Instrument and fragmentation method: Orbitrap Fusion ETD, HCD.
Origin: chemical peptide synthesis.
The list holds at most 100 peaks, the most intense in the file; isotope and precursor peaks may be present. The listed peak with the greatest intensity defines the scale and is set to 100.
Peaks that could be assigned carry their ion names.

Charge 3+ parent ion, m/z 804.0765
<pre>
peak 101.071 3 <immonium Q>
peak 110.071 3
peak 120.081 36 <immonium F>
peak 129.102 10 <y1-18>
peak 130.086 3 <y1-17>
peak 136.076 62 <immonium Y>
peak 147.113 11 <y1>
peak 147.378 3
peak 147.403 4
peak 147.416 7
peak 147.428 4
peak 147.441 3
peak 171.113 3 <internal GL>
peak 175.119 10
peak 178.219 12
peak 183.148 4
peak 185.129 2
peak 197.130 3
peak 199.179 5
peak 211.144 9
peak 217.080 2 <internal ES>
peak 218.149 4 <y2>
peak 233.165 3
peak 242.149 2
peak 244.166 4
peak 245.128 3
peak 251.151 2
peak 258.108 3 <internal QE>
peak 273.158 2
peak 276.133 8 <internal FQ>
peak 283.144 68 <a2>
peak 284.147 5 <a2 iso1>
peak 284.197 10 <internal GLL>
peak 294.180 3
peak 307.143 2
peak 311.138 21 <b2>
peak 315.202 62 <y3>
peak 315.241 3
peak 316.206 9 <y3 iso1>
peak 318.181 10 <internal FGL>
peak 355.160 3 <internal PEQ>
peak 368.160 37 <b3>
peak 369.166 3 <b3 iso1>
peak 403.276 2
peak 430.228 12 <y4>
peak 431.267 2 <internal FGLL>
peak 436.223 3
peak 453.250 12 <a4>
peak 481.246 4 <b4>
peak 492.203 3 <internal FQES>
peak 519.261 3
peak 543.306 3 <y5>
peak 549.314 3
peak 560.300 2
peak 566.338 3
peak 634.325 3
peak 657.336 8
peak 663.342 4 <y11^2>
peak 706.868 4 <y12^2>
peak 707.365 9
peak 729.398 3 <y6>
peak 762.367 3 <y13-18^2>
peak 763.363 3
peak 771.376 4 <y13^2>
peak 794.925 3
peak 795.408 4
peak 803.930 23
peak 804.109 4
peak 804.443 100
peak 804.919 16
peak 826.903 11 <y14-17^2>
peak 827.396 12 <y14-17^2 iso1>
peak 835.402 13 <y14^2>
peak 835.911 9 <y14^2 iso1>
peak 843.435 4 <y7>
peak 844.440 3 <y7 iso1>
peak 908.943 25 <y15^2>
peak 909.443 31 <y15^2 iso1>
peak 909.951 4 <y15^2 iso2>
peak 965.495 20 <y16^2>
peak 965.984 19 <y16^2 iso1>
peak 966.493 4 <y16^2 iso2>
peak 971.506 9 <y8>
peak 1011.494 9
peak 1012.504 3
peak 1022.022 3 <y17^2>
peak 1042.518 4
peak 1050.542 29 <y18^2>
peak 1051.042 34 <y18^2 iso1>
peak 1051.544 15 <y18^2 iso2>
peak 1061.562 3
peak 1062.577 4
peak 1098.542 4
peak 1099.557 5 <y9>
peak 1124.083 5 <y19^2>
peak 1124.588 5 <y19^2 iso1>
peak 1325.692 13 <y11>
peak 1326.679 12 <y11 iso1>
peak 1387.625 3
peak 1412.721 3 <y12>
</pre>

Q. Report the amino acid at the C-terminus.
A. Lysine [K].

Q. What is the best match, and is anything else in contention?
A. YFGLLFQESPEQKNWLDPAK
Confidence: 0.99

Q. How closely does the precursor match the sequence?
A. The deviation from the calculated m/z of 804.0741 is +3.0 ppm.

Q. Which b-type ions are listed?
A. b2, b3 and b4.